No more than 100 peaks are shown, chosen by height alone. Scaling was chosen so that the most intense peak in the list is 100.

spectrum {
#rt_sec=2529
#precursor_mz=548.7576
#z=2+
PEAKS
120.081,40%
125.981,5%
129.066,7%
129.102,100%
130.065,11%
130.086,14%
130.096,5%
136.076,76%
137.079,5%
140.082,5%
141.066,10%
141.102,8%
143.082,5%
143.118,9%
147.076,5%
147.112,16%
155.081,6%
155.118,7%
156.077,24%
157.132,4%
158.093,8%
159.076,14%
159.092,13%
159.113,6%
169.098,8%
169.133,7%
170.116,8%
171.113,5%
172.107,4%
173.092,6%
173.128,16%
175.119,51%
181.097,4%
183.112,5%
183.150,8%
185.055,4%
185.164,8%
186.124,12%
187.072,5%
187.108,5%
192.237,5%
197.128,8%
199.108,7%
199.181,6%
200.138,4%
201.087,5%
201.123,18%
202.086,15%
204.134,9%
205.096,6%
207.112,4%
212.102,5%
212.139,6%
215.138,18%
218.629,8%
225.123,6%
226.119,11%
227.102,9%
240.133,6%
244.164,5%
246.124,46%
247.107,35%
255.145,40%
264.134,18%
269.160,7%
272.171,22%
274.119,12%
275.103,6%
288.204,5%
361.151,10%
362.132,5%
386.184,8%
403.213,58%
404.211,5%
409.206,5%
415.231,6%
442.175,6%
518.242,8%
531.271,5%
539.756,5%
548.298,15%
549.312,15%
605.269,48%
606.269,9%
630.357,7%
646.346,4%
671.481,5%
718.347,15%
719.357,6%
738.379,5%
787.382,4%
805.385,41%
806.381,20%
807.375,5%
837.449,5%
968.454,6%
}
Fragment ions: 136.076: Y immonium, 403.213: y3, 175.119: y1, 605.269: y5, 805.385: y7, 255.145: y2-NH3, 272.171: y2, 806.381: y7 iso1, 264.134: a2, 718.347: y6, 274.119: b2-H2O, 361.151: b3-H2O, 606.269: y5 iso1, 518.242: y4, 158.093: y1-NH3, 386.184: y3-NH3, 275.103: b2-NH3, 719.357: y6 iso1, 968.454: y8, 362.132: b3-NH3, 137.079: Y immonium iso1, 539.756: precursor-H2O 2+, 787.382: y7-H2O
Assignment: QYSLSDMPR
Estimated probability: 99%
Could also be: none
PTMs: none; Error: -1.1 ppm; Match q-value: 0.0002; Precursor neutral mass: 1095.501 Da; Stretches of unproven order: none

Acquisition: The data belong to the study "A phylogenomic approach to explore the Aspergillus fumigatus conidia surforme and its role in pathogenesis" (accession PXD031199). The sample: material: conidial surface peptides (trypsin shaving); medium: potato dextrose agar. Protease used: trypsin. What were the spectra measured on? Q Exactive HF.